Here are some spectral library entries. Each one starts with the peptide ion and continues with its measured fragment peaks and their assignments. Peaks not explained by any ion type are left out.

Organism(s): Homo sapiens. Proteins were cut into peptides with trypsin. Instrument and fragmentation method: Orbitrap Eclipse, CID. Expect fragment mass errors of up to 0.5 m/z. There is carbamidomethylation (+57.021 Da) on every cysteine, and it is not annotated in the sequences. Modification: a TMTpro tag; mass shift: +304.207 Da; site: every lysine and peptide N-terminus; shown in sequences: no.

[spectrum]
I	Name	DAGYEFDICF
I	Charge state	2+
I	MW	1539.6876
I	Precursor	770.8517
#peak_mz	Abundance	label
308.10	6.8	y2-H2O
326.13	34.7	y2
420.35	2.1	b1
439.20	2.2	y3
554.16	3.3	y4
701.27	6.4	y5
711.32	5.8	b4
830.31	3.6	y6
840.34	11.6	b5
841.32	2.2	b5 isotope
987.46	12.3	b6
988.53	5.1	b6 isotope
1102.44	13.6	b7
1215.51	100.0	b8
1216.51	31.1	b8 isotope
Match probability: 99%

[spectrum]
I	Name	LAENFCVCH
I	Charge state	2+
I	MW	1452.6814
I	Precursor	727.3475
#peak_mz	Abundance	label
298.11	17.4	y2-H2O
316.11	24.5	y2
418.28	16.4	b1
489.35	13.6	b2
575.14	15.6	y4
618.38	24.0	b3
704.21	15.8	y5-H2O
718.40	20.8	p-H2O++
879.46	33.6	b5
880.44	13.4	b5 isotope
1036.31	20.0	y8
1039.45	39.3	b6
1040.43	14.5	b6 isotope
1138.48	97.6	b7
1139.52	30.7	b7 isotope
1298.57	100.0	b8
1299.53	40.2	b8 isotope
Match probability: 99%